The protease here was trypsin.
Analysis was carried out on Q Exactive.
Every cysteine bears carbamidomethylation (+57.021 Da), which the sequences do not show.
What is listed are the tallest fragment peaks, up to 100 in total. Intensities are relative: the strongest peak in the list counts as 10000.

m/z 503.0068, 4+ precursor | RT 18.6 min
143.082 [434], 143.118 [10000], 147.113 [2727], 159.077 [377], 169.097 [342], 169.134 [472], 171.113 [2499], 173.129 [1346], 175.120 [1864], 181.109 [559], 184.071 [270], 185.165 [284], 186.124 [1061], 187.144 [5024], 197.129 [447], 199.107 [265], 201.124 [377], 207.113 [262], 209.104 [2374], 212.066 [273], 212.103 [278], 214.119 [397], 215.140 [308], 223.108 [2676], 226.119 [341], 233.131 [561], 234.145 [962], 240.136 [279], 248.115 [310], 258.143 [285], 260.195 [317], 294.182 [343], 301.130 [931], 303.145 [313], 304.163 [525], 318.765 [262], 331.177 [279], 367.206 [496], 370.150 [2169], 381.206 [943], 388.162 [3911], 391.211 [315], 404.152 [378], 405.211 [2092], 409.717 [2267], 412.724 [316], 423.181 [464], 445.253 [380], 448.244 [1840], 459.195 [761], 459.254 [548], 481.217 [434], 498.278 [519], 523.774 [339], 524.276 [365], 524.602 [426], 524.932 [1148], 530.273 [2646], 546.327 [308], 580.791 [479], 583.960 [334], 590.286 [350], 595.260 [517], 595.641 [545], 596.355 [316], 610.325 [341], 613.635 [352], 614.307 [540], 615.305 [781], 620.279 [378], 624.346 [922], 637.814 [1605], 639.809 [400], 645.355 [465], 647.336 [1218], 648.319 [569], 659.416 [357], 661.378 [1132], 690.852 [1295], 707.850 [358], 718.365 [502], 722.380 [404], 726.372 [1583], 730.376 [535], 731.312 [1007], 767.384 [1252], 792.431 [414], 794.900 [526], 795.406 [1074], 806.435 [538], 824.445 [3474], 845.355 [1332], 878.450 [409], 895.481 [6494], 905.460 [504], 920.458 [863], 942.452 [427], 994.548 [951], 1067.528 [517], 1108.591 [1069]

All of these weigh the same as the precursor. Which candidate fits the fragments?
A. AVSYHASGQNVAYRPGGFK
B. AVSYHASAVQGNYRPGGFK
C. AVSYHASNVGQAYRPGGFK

Best fit: A

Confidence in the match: 99%
Fragment annotation: {"143.118": "a2", "147.113": "y1", "171.113": "b2", "212.103": "PGG internal", "240.136": "b3-H2O", "258.143": "b3", "294.182": "y2", "370.150": "SYH-H2O internal", "388.162": "SYH internal", "391.211": "AYR internal", "412.724": "y7++", "448.244": "y8++", "459.195": "SYHA internal", "530.273": "y15+++", "613.635": "y17+++", "647.336": "y12++", "661.378": "y6", "690.852": "y13++", "726.372": "y14++", "794.900": "y15++", "824.445": "y7", "878.450": "y8-NH3", "895.481": "y8", "994.548": "y9", "1108.591": "y10"}